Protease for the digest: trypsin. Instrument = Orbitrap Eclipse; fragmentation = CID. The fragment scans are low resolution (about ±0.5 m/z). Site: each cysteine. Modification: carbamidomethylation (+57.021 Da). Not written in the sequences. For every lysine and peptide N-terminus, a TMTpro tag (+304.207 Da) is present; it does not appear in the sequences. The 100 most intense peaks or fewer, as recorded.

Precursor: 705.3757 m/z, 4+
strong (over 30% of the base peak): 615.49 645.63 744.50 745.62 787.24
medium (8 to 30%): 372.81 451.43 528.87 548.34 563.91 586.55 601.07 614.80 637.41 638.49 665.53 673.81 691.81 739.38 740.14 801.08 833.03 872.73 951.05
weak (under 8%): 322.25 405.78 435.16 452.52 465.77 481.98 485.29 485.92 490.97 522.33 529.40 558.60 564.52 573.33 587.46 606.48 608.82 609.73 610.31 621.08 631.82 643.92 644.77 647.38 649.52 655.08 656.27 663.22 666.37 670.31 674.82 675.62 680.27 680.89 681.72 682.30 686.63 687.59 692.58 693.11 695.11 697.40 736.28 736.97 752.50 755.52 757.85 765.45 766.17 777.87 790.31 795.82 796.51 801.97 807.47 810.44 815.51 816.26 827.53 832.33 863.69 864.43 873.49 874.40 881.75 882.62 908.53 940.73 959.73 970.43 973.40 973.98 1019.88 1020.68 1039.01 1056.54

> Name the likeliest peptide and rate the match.
SAYALCTFALSTGDPSQPVLLFR
P(correct): 99%

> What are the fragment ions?
322.25 → y2
372.81 → y6++
528.87 → y9++
548.34 → y4
586.55 → y10++
614.80 → y11++
645.63 → b9++
647.38 → y5
665.53 → y12++
697.40 → b4
744.50 → y6
787.24 → b12-H2O++
801.08 → y15++
810.44 → b5
872.73 → y7
970.43 → b6
1056.54 → y9

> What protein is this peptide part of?
Inosine triphosphate pyrophosphatase (Itpa, Q9D892), residues 111 to 133.